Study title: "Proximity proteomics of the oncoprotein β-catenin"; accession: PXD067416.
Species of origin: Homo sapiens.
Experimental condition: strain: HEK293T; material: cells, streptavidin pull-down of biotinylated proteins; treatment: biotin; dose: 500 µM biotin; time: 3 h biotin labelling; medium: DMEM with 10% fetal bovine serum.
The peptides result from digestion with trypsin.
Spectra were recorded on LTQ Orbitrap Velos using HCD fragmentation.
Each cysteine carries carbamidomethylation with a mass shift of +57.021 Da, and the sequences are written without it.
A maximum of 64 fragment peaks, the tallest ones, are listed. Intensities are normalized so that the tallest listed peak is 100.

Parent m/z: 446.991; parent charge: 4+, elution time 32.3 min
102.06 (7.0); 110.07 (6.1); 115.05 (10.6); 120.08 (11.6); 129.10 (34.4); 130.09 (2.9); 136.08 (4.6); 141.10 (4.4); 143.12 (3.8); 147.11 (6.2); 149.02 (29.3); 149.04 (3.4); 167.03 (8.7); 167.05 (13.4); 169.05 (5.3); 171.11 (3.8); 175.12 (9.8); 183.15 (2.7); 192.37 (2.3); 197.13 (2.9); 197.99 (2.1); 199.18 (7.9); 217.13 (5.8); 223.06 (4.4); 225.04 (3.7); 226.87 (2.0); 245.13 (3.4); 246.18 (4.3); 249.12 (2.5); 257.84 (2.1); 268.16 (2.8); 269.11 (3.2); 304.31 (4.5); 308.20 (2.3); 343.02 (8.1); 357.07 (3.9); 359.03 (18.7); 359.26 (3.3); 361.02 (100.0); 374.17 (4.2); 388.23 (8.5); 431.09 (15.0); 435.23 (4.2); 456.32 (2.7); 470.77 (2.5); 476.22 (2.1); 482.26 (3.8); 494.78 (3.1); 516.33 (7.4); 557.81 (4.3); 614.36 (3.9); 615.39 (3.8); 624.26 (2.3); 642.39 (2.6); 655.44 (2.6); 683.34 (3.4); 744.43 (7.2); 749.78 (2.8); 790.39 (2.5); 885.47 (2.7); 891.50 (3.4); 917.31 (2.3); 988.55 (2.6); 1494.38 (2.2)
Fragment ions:
120.08  imm. F
115.05  b2+
175.12  y1+
388.23  y3+
516.33  y4+
744.43  y6+
102.06  imm. E
435.23  y11+++
615.39  y5+
891.50  y7+
683.34  b8+
494.78  y8++
988.55  y8+
308.20  y5++
Peptide matches:
  GGPAKANSNPFEVKVNR (confidence 99%)
PTMs: none
Theoretical neutral mass: 1783.9329 Da
Explained intensity: 18%
Bonds covered: 10 of 16
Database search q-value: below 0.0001
Protein match: Nucleolar protein 14 (NOP14, P78316)
Organism: Homo sapiens